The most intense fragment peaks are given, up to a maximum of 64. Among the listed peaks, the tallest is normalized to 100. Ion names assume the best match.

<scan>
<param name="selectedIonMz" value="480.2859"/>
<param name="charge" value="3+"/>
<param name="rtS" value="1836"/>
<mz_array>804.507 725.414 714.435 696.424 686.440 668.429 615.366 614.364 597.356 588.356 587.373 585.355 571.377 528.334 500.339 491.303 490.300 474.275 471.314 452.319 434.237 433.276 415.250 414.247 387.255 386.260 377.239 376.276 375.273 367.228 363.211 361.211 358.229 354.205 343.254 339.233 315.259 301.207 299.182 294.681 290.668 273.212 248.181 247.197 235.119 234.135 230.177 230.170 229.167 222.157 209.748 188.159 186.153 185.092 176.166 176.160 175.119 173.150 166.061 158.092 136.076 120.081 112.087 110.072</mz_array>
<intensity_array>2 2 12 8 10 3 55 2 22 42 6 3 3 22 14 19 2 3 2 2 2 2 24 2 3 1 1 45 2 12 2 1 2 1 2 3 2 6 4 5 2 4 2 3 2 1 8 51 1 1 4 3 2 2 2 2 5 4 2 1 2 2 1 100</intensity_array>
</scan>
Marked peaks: 110.072 is Imm-H; 230.170 is whole tag; 235.119 is internal-HP; 273.212 is a1; 294.681 is y3²⁺; 301.207 is b1; 354.205 is y4-H2O²⁺; 363.211 is y4²⁺; 376.276 is y1; 387.255 is a2; 415.250 is b2; 491.303 is y2; 500.339 is a3; 528.334 is b3; 587.373 is a4; 588.356 is y3; 597.356 is b4-H2O; 615.366 is b4; 686.440 is a5; 696.424 is b5-H2O; 714.435 is b5; 725.414 is y4
Assignment: [TMT6plex]-ANISVHPDK[TMT6plex] 99%
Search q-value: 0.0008 | Protein's organism: Homo sapiens

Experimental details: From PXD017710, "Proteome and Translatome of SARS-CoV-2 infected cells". Taxon: Homo sapiens. Experimental condition: run type: fraction series; material: cells; fraction: 7. Protease for the digest: trypsin. Peptides were fragmented with HCD and the spectra were recorded on Q Exactive HF.